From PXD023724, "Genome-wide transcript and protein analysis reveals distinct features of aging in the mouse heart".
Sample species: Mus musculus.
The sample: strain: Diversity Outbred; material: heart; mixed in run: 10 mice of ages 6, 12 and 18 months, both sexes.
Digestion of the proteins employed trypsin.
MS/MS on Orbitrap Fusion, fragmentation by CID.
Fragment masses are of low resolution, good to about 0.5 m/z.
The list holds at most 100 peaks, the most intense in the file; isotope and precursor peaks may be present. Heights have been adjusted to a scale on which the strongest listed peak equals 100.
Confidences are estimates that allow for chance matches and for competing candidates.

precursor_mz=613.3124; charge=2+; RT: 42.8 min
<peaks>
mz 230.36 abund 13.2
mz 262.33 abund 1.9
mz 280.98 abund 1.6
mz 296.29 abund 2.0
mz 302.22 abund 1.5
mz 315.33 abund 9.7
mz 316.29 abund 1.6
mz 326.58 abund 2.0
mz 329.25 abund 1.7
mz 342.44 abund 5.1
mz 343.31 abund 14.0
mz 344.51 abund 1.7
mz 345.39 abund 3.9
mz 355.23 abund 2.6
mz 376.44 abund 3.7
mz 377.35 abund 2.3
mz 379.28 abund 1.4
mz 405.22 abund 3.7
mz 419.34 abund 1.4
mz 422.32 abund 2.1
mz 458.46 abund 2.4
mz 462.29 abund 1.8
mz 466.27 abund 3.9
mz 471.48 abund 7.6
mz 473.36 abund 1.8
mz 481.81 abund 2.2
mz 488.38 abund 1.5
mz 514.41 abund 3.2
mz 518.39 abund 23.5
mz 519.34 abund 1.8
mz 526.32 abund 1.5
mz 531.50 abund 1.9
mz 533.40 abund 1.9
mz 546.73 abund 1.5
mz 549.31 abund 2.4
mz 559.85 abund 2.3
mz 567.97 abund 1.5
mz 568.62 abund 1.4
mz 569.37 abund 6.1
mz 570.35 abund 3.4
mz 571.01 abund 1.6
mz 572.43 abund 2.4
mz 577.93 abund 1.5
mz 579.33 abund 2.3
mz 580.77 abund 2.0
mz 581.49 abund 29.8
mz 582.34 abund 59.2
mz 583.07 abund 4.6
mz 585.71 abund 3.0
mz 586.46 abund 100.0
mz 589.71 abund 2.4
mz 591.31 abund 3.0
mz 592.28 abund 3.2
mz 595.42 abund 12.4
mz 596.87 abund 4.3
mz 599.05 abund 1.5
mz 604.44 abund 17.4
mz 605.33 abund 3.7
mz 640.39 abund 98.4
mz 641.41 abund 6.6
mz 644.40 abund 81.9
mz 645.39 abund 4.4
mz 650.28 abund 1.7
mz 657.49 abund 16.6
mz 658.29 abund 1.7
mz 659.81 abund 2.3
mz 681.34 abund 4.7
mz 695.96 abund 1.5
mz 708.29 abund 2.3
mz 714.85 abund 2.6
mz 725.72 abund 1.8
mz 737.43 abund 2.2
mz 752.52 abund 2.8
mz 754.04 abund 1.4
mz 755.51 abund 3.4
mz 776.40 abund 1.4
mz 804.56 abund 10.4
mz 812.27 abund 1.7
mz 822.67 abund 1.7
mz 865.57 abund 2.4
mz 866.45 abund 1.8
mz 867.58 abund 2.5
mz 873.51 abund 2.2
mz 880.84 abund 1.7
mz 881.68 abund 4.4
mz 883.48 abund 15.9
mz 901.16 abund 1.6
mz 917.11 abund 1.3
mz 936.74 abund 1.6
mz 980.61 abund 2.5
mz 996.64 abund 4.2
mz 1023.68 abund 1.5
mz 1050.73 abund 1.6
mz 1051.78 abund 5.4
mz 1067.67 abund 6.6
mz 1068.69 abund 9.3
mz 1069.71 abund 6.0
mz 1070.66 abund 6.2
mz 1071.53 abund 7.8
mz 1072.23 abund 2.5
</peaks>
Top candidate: [TMT6plex]-LQDAFC[Carbamidomethyl]SR
Confidence: high, 99%
Monoisotopic mass: 1224.6124 Da
Bonds covered: 5 of 7
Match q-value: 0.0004
Protein match: Tether containing UBX domain for GLUT4 (Aspscr1, Q8VBT9)
Observed mass: 1224.610 Da
Fragment ions: [(586.46, "b3"), (640.39, "y5"), (604.44, "p-H2O 2+"), (657.49, "b4"), (883.48, "y7"), (343.31, "b1"), (804.56, "b5"), (315.33, "a1"), (471.48, "b2"), (641.41, "y5 isotope"), (405.22, "y3-NH3"), (755.51, "y6"), (865.57, "y7-H2O"), (737.43, "y6-H2O"), (422.32, "y3")]